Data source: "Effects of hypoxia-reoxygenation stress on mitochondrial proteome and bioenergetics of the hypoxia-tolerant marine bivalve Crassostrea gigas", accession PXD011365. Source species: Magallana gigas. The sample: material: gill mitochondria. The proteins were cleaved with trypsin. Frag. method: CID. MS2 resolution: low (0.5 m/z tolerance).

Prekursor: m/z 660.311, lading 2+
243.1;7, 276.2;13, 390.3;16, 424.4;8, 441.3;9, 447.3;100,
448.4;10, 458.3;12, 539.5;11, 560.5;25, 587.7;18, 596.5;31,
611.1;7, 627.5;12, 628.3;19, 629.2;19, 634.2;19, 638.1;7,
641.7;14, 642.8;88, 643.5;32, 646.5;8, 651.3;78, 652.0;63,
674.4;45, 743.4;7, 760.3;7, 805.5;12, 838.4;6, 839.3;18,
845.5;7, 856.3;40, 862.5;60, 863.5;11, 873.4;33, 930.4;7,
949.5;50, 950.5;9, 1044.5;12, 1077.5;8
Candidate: GANQSGMNIGNTR, very high, 99%
PTMs: none | Intensity explained: 63% | Bonds covered: 10 of 12 | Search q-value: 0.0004 | Observed mass: 1318.607 Da | Residues the ladder does not order: G1-A2, T12-R13
Ion assignments: 447.3: y4+ | 651.3: p-H2O++ | 862.5: y8+ | 949.5: y9+ | 674.4: y6+ | 873.4: b9+ | 596.5: y11++ | 560.5: y5+ | 628.3: b7-H2O+ | 390.3: y3+ | 276.2: y2+ | 1044.5: b11+ | 458.3: b5+ | 805.5: y7+ | 863.5: y8+ isotope | 539.5: y10++ | 448.4: y4+ isotope | 950.5: y9+ isotope | 441.3: b5-NH3+ | 646.5: b7+ | 1077.5: y10+ | 743.4: b8-NH3+ | 930.4: b10+ | 243.1: b3+ | 760.3: b8+